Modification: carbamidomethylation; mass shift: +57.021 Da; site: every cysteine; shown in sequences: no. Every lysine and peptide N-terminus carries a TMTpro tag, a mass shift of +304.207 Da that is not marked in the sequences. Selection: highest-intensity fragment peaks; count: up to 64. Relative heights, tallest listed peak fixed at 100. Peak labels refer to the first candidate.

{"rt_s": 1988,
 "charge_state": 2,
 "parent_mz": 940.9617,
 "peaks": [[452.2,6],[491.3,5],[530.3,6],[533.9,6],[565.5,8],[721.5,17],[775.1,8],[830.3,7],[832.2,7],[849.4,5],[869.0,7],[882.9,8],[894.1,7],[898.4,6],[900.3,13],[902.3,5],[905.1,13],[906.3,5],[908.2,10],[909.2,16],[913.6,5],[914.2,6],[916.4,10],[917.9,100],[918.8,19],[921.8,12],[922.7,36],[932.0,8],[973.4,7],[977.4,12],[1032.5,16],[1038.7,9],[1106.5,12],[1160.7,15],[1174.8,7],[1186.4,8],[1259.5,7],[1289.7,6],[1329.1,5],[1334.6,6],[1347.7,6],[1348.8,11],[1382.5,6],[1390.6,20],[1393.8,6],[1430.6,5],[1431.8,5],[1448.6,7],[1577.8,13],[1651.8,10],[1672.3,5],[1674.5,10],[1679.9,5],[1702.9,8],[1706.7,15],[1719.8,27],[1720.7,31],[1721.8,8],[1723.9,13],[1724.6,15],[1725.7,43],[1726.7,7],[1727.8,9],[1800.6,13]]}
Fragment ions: 1390.6 -> y12, 721.5 -> b4, 1032.5 -> y9, 1706.7 -> b13, 1160.7 -> y10, 1577.8 -> b12, 1106.5 -> b8, 977.4 -> b7, 775.1 -> y6, 932.0 -> p-18^2, 1448.6 -> b11, 1334.6 -> b10, 530.3 -> y4-17, 1289.7 -> y11, 491.3 -> b2, 849.4 -> b5, 1431.8 -> b11-17, 1430.6 -> b11-18
First choice: SVTEQGAELS[Formyl]NEER (90%)
Modifications: formylation on S10
Monoisotopic mass: 1879.9084 Da
Error: +0.2 ppm
Bond coverage: 10 of 13
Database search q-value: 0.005
Neutral mass: 1879.909 Da
Residues the ladder does not order: S1-V2, G6-A7, L9-S10

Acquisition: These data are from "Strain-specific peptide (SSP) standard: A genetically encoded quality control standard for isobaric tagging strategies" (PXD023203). Taxon: Mus musculus. The sample: material: liver; mixed channels: liver from 8 mouse strains (129S1/SvImJ, A/J, C57BL/6J, CAST/EiJ, NOD/ShiLtJ, NZO/HlLtJ, PWK/PhJ, WSB/EiJ). Cleavage enzyme: trypsin. How were the spectra acquired? On Orbitrap Eclipse, using CID. The fragment scans are low resolution (about ±0.5 m/z).